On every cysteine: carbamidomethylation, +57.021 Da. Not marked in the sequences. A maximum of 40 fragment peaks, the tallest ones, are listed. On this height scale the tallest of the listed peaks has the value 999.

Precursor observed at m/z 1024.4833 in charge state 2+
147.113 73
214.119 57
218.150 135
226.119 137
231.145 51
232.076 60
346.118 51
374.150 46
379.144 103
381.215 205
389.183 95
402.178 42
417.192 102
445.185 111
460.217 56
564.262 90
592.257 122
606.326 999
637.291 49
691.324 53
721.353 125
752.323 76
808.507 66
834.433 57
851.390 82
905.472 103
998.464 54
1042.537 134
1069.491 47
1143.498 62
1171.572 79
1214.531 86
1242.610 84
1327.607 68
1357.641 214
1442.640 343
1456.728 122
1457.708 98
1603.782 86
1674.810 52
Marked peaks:
y1 +K	147.113
y2 +A	218.150
y3 +Y	381.215
y5 +PQ	606.326
y6 +D	721.353
y7 +L	834.433
y8 +A	905.472
y9 +H	1042.537
y10 +E	1171.572
y11 +A	1242.610
y12 +D	1357.641
y13 +V	1456.728
y14 +F	1603.782
y15 +A	1674.810
b3 +GGV	214.119
b4 +C	374.150
b5 +A	445.185
b6 +F	592.257
b7 +V	691.324
b11	1143.498
b12 +A	1214.531
b13 +L	1327.607
b14 +D	1442.640
a5	417.192
a6	564.262
internal-PQ	226.119
internal-CA	232.076
internal-CAF	379.144
internal-PQY	389.183
internal-PQYA	460.217
Top candidate: GGVCAFVDAEHALDPQYAK (confident)
Modified residues: only the fixed ones
Monoisotopic mass: 2046.9469 Da
Mass error: +2.5 ppm
Share of listed intensity explained: 87%
Bond coverage: 15 of 18
Protein match: Protein RecA (recA, P95469)
Protein positions: 99-117
Taxon: Paracoccus denitrificans

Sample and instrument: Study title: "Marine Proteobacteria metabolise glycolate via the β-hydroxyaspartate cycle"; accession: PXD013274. The sample originates from Paracoccus denitrificans PD1222. Conditions of this sample: strain: PD1222; material: cells; time: mid-exponential phase; extract: SDS lysate, tryptic peptides (SP3). Peptides were produced with trypsin as the protease. The spectra were recorded on Q Exactive.